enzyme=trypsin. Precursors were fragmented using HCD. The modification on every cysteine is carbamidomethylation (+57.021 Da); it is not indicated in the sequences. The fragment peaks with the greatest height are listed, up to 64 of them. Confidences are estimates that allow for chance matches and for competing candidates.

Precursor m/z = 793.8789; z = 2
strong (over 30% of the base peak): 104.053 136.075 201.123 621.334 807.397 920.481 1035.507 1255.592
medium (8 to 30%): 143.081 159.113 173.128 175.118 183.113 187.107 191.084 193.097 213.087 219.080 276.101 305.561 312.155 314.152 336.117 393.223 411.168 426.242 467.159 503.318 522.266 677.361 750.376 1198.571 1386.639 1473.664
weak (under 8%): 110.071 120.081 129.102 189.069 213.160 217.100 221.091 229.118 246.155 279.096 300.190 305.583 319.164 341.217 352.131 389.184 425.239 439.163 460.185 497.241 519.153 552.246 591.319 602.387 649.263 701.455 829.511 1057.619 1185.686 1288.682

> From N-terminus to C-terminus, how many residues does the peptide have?
Number of residues: 14.

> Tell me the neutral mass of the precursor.
The expression (m/z − 1.00728) × 2 evaluates to 1585.743 Da.

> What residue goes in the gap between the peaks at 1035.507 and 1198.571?
Subtraction gives 163.064, which matches the residue mass of tyrosine (Y) (163.063).

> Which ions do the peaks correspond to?
104.053 is imm(M), 120.081 is imm(F), 136.075 is imm(Y), 173.128 is a(2), 175.118 is y(1), 183.113 is b(2)-18, 189.069 is int. MG, 191.084 is int. SM-28, 193.097 is int. GY-28, 201.123 is b(2), 219.080 is int. SM, 221.091 is int. GY, 229.118 is int. DL, 246.155 is y(2), 276.101 is int. SMG, 279.096 is int. YD, 314.152 is b(3)-18, 336.117 is int. GYD, 352.131 is int. MGY, 389.184 is b(4), 393.223 is y(3), 439.163 is int. SMGY, 467.159 is int. MGYD, 522.266 is y(4), 552.246 is b(5), 621.334 is y(5), 649.263 is b(6)-18, 750.376 is y(6), 807.397 is y(7), 920.481 is y(8), 1035.507 is y(9), 1198.571 is y(10), 1255.592 is y(11), 1386.639 is y(12), 1473.664 is y(13)

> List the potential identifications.
ISMGYDLGEVEFAR
Posterior probability: 99%

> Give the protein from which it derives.
Alpha-actinin-3 (Actn3, O88990), residues 789 to 802.

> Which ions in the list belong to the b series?
b2, b4 and b5.